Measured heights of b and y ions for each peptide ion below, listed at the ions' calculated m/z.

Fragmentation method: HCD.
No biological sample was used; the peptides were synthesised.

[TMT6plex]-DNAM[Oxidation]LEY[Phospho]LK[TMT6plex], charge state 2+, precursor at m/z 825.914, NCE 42
1) 345.197;100 "b1"
2) 376.276;99 "y1"
3) 459.240;63 "b2"
4) 489.360;35 "y2"
5) 530.277;65 "b3"
6) 677.313;8 "b4"
7) 732.389;19 "y3"
8) 790.397;3 "b5"
9) 861.432;6 "y4"
10) 919.439;3 "b6"
11) 974.516;12 "y5"

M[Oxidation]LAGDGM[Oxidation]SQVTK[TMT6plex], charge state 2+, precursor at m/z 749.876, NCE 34
1) 261.127;65 "b2"
2) 332.164;44 "b3"
3) 376.276;48 "y1"
4) 477.323;100 "y2"
5) 504.212;8 "b5"
6) 576.392;59 "y3"
7) 584.297;9 "y9++"
8) 619.816;11 "y10++"
9) 704.450;31 "y4"
10) 791.482;48 "y5"
11) 938.518;7 "y6"
12) 995.539;16 "y7"
13) 1110.566;5 "y8"
14) 1167.588;24 "y9"
15) 1238.625;6 "y10"

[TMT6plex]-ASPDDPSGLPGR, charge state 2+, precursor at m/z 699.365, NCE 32
1) 175.119;2 "y1"
2) 301.207;9 "b1"
3) 329.193;5 "y3"
4) 388.239;10 "b2"
5) 600.319;14 "b4"
6) 683.383;100 "y7"
7) 715.346;76 "b5"
8) 798.410;9 "y8"
9) 956.452;4 "b8"
10) 1010.490;6 "y10"
11) 1069.536;6 "b9"
12) 1097.522;5 "y11"

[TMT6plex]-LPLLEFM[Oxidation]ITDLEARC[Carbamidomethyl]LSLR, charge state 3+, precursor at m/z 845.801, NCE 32
1) 175.119;32 "y1"
2) 288.203;3 "y2"
3) 343.254;100 "b1"
4) 375.235;3 "y3"
5) 438.248;21 "y7++"
6) 440.307;3 "b2"
7) 488.319;3 "y4"
8) 553.391;12 "b3"
9) 559.311;55 "y9++"
10) 616.824;8 "y10++"
11) 648.350;6 "y5"
12) 666.475;14 "b4"
13) 723.890;5 "y12++"
14) 795.518;29 "b5"
15) 804.451;3 "y6"
16) 870.942;3 "y14++"
17) 875.488;5 "y7"
18) 935.464;3 "y15++"
19) 942.586;10 "b6"
20) 944.526;1 "b14++"
21) 992.006;3 "y16++"
22) 1089.622;8 "b7"
23) 1097.074;26 "y18++"
24) 1117.615;10 "y9"
25) 1124.600;3 "b17++"
26) 1181.142;3 "b18++"
27) 1418.780;3 "b10"

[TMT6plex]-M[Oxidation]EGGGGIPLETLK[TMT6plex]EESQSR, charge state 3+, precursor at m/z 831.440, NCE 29
1) 175.119;30 "y1"
2) 262.151;8 "y2"
3) 377.206;14 "b1"
4) 390.210;7 "y3"
5) 477.242;42 "y4"
6) 506.248;14 "b2"
7) 546.796;8 "y7++"
8) 563.270;1 "b3"
9) 603.338;10 "y8++"
10) 606.284;30 "y5"
11) 620.291;1 "b4"
12) 653.862;49 "y9++"
13) 677.313;3 "b5"
14) 718.383;8 "y10++"
15) 734.334;32 "b6"
16) 735.327;33 "y6"
17) 774.925;3 "y11++"
18) 823.452;100 "y12++"
19) 847.418;53 "b7"
20) 879.497;7 "b13++"
21) 879.994;11 "y13++"
22) 908.504;5 "y14++"
23) 937.015;11 "y15++"
24) 944.018;5 "b14++"
25) 965.526;14 "y16++"
26) 994.036;45 "y17++"
27) 1008.540;7 "b15++"
28) 1057.555;8 "b9"
29) 1058.558;36 "y18++"
30) 1092.585;22 "y7"
31) 1116.085;3 "b17++"
32) 1159.601;11 "b18++"
33) 1186.598;4 "b10"
34) 1205.669;11 "y8"
35) 1287.645;3 "b11"
36) 1306.716;18 "y9"
37) 1435.759;12 "y10"
38) 1548.843;5 "y11"
39) 1645.896;38 "y12"

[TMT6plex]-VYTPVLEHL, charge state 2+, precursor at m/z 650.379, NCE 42
1) 269.161;75 "y2"
2) 329.239;54 "b1"
3) 398.203;7 "y3"
4) 492.302;51 "b2"
5) 511.287;3 "y4"
6) 593.350;100 "b3"
7) 690.402;3 "b4"
8) 707.409;2 "y6"
9) 789.471;50 "b5"
10) 902.555;14 "b6"
11) 1031.597;9 "b7"

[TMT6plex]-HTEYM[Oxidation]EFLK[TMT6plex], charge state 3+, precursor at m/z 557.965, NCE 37
1) 184.118;1 "b1++"
2) 234.642;5 "b2++"
3) 245.184;2 "y2++"
4) 299.163;25 "b3++"
5) 367.229;18 "b1"
6) 376.276;100 "y1"
7) 380.695;51 "b4++"
8) 454.213;45 "b5++"
9) 468.277;17 "b2"
10) 489.360;99 "y2"
11) 518.734;13 "b6++"
12) 538.288;1 "y6++"
13) 597.319;69 "b3"
14) 636.428;51 "y3"
15) 760.383;42 "b4"
16) 765.471;33 "y4"
17) 907.418;7 "b5"
18) 912.506;2 "y5"
19) 1036.461;8 "b6"
20) 1183.529;1 "b7"

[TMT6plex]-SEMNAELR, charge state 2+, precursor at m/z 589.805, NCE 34
1) 175.119;46 "y1"
2) 288.203;100 "y2"
3) 317.202;7 "b1"
4) 417.246;2 "y3"
5) 446.245;11 "b2"
6) 488.283;2 "y4"
7) 577.285;9 "b3"
8) 602.326;3 "y5"
9) 691.328;13 "b4"
10) 733.366;7 "y6"
11) 762.365;14 "b5"
12) 862.409;4 "y7"
13) 891.408;40 "b6"
14) 1004.492;7 "b7"

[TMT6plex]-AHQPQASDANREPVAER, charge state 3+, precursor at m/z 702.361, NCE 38
1) 175.119;80 "y1"
2) 283.666;24 "b3++"
3) 301.207;41 "b1"
4) 304.162;4 "y2"
5) 375.199;10 "y3"
6) 396.222;17 "b5++"
7) 428.735;6 "y7++"
8) 431.740;8 "b6++"
9) 438.266;58 "b2"
10) 521.275;100 "y9++"
11) 532.770;8 "b8++"
12) 566.325;93 "b3"
13) 568.288;4 "b9++"
14) 571.320;52 "y5"
15) 578.789;5 "y10++"
16) 657.823;7 "y12++"
17) 700.362;14 "y6"
18) 703.360;50 "b11++"
19) 767.882;12 "b12++"
20) 770.379;65 "y14++"
21) 834.408;11 "y15++"
22) 865.942;8 "b14++"
23) 901.461;8 "b15++"
24) 902.938;27 "y16++"
25) 965.982;29 "b16++"
26) 1041.544;8 "y9"
27) 1064.532;23 "b8"
28) 1539.751;5 "y14"

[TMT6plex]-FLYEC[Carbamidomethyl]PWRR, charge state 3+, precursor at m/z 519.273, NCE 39
1) 175.119;80 "y1"
2) 307.680;17 "y4++"
3) 331.220;3 "y2"
4) 377.239;53 "b1"
5) 387.695;45 "y5++"
6) 452.216;3 "y6++"
7) 490.323;100 "b2"
8) 517.299;4 "y3"
9) 533.748;5 "y7++"
10) 590.290;11 "y8++"
11) 614.352;12 "y4"
12) 653.386;59 "b3"
13) 691.350;6 "b8++"
14) 774.383;3 "y5"
15) 782.429;42 "b4"
16) 942.459;6 "b5"

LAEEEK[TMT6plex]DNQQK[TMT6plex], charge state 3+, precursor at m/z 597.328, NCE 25
1) 185.128;35 "b2"
2) 314.171;13 "b3"
3) 316.700;14 "y3++"
4) 373.722;10 "y4++"
5) 376.276;78 "y1"
6) 443.214;13 "b4"
7) 465.261;10 "b6++"
8) 504.334;100 "y2"
9) 579.796;22 "b8++"
10) 609.864;34 "y6++"
11) 632.393;42 "y3"
12) 643.825;41 "b9++"
13) 674.385;31 "y7++"
14) 707.854;18 "b10++"
15) 738.907;37 "y8++"
16) 746.436;10 "y4"
17) 803.428;56 "y9++"
18) 861.463;16 "y5"
19) 1044.541;13 "b7"

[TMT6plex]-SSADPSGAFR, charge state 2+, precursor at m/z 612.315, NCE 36
1) 175.119;8 "y1"
2) 317.202;3 "b1"
3) 322.187;1 "y2"
4) 404.234;3 "b2"
5) 450.246;1 "y4"
6) 475.271;4 "b3"
7) 590.298;72 "b4"
8) 634.331;100 "y6"
9) 774.383;2 "b6"
10) 831.405;5 "b7"
11) 902.442;5 "b8"
12) 907.427;2 "y9"
13) 1049.510;2 "b9"

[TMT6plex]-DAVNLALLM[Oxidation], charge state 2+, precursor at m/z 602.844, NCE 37
1) 166.053;44 "y1"
2) 279.137;28 "y2"
3) 345.197;4 "b1"
4) 392.221;2 "y3"
5) 416.234;10 "b2"
6) 515.303;17 "b3"
7) 629.346;91 "b4"
8) 742.430;60 "b5"
9) 813.467;100 "b6"
10) 926.551;26 "b7"
11) 1039.635;1 "b8"

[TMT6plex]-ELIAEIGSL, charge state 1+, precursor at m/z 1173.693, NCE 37
1) 219.134;1 "y2"
2) 359.213;90 "b1"
3) 472.297;100 "b2"
4) 585.381;60 "b3"
5) 656.418;46 "b4"
6) 785.461;46 "b5"
7) 898.545;4 "b6"
8) 955.566;3 "b7"